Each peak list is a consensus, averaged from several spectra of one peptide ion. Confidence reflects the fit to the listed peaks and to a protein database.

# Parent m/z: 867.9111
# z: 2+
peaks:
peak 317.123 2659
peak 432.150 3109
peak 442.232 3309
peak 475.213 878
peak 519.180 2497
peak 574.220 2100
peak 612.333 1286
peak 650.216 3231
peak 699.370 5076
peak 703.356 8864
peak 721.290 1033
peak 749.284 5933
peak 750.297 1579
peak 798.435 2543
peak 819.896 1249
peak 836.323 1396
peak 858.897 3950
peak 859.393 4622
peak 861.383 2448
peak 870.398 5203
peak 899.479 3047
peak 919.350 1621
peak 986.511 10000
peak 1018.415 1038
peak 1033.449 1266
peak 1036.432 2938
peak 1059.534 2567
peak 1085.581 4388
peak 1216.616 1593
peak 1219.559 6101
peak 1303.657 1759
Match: C[Carbamidomethyl]GVDSMVSTVSAVHASK 99%
Explained intensity: 69%
Organism: Zea mays
Residues the ladder does not order: C1-V3, A12-V13, H14-K17
Explained peaks:
317.123: b3
432.150: b4
442.232: y4
519.180: b5
612.333: y6
650.216: b6
699.370: y7
721.290: a7
749.284: b7
750.297: b7 13C
798.435: y8
836.323: b8
858.897: parent-H2O++
859.393: parent-NH3++
899.479: y9
919.350: b9-H2O
986.511: y10
1018.415: b10-H2O
1036.432: b10
1085.581: y11
1216.616: y12
1303.657: y13

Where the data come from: The biological material was derived from Zea mays. Dissociation method: CID.